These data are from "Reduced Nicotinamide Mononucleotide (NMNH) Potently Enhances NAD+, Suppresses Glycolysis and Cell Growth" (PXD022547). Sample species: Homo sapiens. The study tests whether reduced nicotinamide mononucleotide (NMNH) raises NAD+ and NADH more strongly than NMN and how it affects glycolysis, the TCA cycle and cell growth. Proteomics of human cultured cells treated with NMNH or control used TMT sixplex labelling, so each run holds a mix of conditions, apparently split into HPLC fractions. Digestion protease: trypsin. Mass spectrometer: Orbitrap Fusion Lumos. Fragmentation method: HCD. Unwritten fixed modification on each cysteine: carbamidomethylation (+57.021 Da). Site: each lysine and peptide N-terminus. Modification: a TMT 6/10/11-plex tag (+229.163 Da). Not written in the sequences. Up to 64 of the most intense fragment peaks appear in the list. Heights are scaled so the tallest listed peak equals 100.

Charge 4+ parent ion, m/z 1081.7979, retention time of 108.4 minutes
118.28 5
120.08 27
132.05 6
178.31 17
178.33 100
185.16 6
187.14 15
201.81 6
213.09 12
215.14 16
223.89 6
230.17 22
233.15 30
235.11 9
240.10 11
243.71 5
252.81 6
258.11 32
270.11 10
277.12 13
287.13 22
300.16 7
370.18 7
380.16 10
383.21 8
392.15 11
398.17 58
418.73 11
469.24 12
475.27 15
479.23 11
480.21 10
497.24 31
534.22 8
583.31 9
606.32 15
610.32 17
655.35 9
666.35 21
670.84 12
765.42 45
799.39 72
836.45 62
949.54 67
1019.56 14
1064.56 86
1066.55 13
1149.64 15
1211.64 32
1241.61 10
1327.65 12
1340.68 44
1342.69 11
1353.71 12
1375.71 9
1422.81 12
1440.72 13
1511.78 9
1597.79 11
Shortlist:
* LCYVALDFEQEMATAASSSSLEKSYELPDGQVITI (fairly confident, 90%)
Modified residues: only the fixed ones
Molecular formula: C185[13C]8H305N41[15N]2O64S2
Calculated monoisotopic mass: 4323.1584 Da
Matched intensity: 46%
Cleavages seen: 8 of 34
Cleavage: one end was not made by the enzyme
Order taken from the database: L1-Y3, Q10-I33, T34-I35
Peak annotations:
233.15 → y2
666.35 → b3
765.42 → b4
836.45 → b5
949.54 → b6
1064.56 → b7
1211.64 → b8
1340.68 → b9
215.14 → y2-H2O
270.11 → int. PDG
300.16 → int. ALD
398.17 → int. PDGQ
497.24 → int. PDGQV
120.08 → immonium F
230.17 → whole tag